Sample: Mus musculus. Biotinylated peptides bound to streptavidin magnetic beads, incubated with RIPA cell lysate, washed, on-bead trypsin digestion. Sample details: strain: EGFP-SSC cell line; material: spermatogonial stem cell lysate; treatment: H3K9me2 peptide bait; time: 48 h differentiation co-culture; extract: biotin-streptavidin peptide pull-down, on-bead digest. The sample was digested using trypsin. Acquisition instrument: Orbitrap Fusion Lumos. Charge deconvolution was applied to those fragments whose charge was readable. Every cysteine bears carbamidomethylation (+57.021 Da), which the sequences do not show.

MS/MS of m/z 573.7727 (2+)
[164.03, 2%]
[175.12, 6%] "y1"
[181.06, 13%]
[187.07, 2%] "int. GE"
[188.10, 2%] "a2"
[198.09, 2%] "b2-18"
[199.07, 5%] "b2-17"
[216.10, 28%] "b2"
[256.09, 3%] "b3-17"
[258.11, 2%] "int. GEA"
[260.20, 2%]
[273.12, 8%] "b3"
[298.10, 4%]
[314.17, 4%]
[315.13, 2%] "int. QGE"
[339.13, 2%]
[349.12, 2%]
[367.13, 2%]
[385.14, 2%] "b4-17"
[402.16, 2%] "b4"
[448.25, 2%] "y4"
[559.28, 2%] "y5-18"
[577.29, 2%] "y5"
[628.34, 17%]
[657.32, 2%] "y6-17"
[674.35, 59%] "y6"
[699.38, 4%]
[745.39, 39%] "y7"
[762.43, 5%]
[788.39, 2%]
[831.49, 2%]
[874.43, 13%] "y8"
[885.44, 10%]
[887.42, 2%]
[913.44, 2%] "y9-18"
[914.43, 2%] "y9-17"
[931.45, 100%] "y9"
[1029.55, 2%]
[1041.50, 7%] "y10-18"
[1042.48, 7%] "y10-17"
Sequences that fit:
1. SQGEAPT(fo)TTAR (leaning)
Precursor neutral mass: 1145.531 Da